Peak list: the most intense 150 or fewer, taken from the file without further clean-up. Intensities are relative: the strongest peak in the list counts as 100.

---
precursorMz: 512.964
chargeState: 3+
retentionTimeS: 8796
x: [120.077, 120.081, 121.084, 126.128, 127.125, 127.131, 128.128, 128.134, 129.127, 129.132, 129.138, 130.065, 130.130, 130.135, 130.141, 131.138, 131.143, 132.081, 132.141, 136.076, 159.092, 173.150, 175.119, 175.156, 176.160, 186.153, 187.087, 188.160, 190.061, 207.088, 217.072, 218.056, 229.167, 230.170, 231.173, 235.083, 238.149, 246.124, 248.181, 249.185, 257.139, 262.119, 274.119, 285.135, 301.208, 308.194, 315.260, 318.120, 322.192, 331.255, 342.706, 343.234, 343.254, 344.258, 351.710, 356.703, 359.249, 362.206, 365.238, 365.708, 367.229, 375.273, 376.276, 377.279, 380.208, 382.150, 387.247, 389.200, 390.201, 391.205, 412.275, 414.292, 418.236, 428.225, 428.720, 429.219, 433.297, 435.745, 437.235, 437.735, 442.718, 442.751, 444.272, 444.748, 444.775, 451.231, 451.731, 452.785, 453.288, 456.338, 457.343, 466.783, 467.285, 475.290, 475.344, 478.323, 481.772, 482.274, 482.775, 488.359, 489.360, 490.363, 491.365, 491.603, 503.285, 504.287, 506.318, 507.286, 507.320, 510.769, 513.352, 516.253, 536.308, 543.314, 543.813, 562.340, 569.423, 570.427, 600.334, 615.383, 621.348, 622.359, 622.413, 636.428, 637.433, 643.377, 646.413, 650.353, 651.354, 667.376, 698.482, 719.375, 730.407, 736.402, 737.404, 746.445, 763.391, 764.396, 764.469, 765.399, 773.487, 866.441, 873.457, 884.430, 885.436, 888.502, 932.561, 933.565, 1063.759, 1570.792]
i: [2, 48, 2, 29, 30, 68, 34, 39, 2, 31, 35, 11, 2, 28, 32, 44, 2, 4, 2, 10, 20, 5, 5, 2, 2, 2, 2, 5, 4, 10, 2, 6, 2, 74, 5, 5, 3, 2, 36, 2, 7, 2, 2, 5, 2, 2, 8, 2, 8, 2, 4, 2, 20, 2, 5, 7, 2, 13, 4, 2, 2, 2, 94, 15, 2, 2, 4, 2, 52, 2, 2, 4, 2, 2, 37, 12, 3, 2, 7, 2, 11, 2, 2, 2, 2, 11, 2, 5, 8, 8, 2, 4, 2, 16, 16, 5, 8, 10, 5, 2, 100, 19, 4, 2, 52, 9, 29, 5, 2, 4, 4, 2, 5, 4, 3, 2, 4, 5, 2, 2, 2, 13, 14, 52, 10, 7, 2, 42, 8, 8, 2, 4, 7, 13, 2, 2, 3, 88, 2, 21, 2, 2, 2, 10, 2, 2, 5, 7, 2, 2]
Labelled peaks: y1 +K[+229.1629] (376.28) | y2 +L (489.36) | y3 +F (636.43) | y4 +H (773.49) | y4++ (387.25) | y5++ +N (444.27) | b1 +[+229.1629]-C[+57.0215] (390.20) | b2 +L (503.29) | b3 +F (650.35) | b4 +N (764.40) | b5++ +H (451.23) | y1-NH3 (359.25) | b5-NH3 (884.43) | b5-NH3++ (442.72) | b6-NH3++ (516.25) | a1 (362.21) | a2 (475.29) | a3 (622.36) | a4 (736.40) | precursor-NH3+++ (507.29) | internal HF-CO (257.14) | internal FN (262.12) | internal HF (285.14) | imm F (120.08) | tag ion (230.17) | reporter (126.13) | reporter (127.13) | reporter (127.13) | reporter (128.13) | reporter (128.13) | reporter (129.13) | reporter (129.13) | reporter (129.14) | reporter (130.13) | reporter (130.14) | reporter (130.14) | reporter (131.14) | reporter (131.14) | imm F isotope (121.08) | reporter isotope (132.14) | tag ion isotope (231.17) | y1 isotope (377.28) | b1 isotope (391.21) | y5++ isotope (444.78) | b5++ isotope (451.73) | y2 isotope (490.36) | y2 2nd isotope (491.37) | b2 isotope (504.29) | y3 isotope (637.43) | b3 isotope (651.35) | a4 isotope (737.40) | b4 isotope (765.40) | b5-NH3 isotope (885.44)
Peptide candidates:
1. [+229.1629]-C[+57.0215]LFNHFLK[+229.1629] (prob. 99%)
Formula: C67[13C]8H115N15[15N]2O15S
Calculated monoisotopic mass: 1535.8688 Da
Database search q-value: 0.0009
Protein: RNA ligase 1 (RLIG1, Q8N999)
Position in protein: 302-309
Neutral mass: 1535.870 Da

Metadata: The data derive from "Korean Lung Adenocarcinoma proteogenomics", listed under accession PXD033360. Organism: Homo sapiens. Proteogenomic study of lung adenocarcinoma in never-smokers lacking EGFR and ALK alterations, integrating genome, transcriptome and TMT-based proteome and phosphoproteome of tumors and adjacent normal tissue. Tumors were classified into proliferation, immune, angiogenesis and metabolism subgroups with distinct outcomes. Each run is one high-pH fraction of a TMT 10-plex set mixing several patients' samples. Conditions of this sample: material: lung tissue; clinical group: never-smoker lung adenocarcinoma without EGFR or ALK alteration; extract: tryptic peptides, high-pH reversed-phase fraction, global proteome; fraction: 7. Digestion was done with trypsin. For these measurements the instrument was Q Exactive and fragmentation was done by HCD.